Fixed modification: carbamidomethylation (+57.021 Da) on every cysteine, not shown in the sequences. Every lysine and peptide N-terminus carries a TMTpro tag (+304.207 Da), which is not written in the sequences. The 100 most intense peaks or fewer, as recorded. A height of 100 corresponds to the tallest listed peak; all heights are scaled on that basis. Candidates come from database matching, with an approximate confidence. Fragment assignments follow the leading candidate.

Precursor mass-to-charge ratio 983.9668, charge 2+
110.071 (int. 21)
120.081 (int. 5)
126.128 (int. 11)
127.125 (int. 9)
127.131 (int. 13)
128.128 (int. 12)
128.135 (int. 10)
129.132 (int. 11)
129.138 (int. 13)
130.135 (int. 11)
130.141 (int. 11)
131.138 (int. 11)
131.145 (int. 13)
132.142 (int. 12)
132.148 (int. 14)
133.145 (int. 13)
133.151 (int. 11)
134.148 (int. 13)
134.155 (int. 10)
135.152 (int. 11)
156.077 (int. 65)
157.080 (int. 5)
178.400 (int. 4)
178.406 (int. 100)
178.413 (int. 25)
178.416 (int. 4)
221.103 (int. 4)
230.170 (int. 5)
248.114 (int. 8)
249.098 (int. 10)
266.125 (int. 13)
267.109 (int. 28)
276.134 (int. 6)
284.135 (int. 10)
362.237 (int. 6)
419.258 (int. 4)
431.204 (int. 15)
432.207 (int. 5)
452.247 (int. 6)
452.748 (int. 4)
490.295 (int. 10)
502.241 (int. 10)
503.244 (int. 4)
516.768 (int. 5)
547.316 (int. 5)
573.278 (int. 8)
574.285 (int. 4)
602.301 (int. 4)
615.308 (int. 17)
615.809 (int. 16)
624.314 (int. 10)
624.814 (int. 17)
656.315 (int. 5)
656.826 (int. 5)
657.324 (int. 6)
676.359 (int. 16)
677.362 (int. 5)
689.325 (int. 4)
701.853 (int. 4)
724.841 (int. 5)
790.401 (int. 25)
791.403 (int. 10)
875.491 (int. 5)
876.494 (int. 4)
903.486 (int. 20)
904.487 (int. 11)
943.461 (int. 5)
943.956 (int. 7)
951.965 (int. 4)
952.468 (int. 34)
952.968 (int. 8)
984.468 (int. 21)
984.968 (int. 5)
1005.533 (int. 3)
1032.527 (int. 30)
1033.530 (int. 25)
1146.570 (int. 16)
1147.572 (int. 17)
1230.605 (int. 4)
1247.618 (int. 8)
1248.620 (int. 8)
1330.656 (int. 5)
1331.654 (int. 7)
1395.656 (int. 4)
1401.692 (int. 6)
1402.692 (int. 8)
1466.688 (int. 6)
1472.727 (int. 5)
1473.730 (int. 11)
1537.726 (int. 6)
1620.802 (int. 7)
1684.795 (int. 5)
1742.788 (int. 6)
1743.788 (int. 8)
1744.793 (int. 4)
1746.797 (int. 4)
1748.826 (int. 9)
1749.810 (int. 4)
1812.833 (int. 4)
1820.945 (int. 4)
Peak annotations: 156.077 (y1), 284.135 (y2), 431.204 (y3), 502.241 (y4), 573.278 (y5), 362.237 (b1), 419.258 (b2), 490.295 (b3), 547.316 (b4), 676.359 (b5), 790.401 (b6), 903.486 (b7), 1032.527 (b8), 1146.570 (b9), 1247.618 (b10), 266.125 (y2-H2O), 267.109 (y2-NH3), 656.315 (y6-CH4SO), 1330.656 (b11-CH4SO), 1401.692 (b12-CH4SO), 1472.727 (b13-CH4SO), 875.491 (a7), 951.965 (precursor-CH4SO++), 110.071 (immonium H), 120.081 (immonium F), 126.128 (reporter), 127.125 (reporter), 127.131 (reporter), 128.128 (reporter), 128.135 (reporter), 129.132 (reporter), 129.138 (reporter), 130.135 (reporter), 130.141 (reporter), 131.138 (reporter), 131.145 (reporter), 132.142 (reporter), 132.148 (reporter), 133.145 (reporter), 133.151 (reporter), 134.148 (reporter), 134.155 (reporter), 135.152 (reporter), 157.080 (y1 M+1), 432.207 (y3 M+1), 503.244 (y4 M+1), 574.285 (y5 M+1), 677.362 (b5 M+1), 791.403 (b6 M+1), 876.494 (a7 M+1), 904.487 (b7 M+1), 1033.530 (b8 M+1), 1147.572 (b9 M+1), 1248.620 (b10 M+1), 1331.654 (b11-CH4SO M+1), 1402.692 (b12-CH4SO M+1)
Candidate peptides:
- GGAGENLENTM(ox)AAFQH [firm]
Molecular formula: C76[13C]7H128N22[15N]2O29S; Theoretical neutral mass: 1965.9175 Da; Species: Homo sapiens; Neutral mass: 1965.919 Da; Cleavage: one end was not made by the enzyme

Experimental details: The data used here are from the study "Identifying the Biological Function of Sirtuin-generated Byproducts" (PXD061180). The material is from Homo sapiens. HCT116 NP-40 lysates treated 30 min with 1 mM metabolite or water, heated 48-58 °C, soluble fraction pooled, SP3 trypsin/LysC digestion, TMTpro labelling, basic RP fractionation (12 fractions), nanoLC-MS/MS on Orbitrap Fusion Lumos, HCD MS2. The sample: strain: HCT116; material: cell lysate; extract: soluble fraction after 48-58 °C heat gradient; multiplexed treatments: water control, O-acetyl-ADP-ribose, ADP-ribose, nicotinamide, NAD, AMP (1 mM each). The proteins underwent trypsin digestion. Acquisition: HCD on Orbitrap Fusion Lumos.